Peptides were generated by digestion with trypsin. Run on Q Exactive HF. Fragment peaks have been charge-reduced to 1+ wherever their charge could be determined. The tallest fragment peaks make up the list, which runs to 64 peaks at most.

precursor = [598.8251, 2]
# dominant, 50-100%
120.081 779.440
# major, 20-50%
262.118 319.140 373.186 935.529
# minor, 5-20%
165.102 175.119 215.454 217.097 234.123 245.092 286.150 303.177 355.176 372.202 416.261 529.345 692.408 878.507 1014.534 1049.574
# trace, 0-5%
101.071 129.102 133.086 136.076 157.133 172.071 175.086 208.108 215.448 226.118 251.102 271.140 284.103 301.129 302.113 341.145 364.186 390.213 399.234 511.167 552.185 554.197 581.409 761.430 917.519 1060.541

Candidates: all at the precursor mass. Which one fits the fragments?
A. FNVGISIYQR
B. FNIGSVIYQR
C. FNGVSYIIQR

C, peptide FNGVSYIIQR. Matched fragment ions of the b and y series: 6 for A, 5 for B and 11 for C.

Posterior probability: 0.99
Annotation:
  175.119 y1
  303.177 y2
  416.261 y3
  529.345 y4
  692.408 y5
  779.440 y6
  878.507 y7
  935.529 y8
  1049.574 y9
  262.118 b2
  319.140 b3
  286.150 y2-NH3
  399.234 y3-NH3
  761.430 y6-H2O
  917.519 y8-H2O
  245.092 b2-NH3
  301.129 b3-H2O
  302.113 b3-NH3
  234.123 a2
  172.071 internal NG
  251.102 internal SY
  271.140 internal NGV
  364.186 internal SYI
  101.071 imm Q
  120.081 imm F
  136.076 imm Y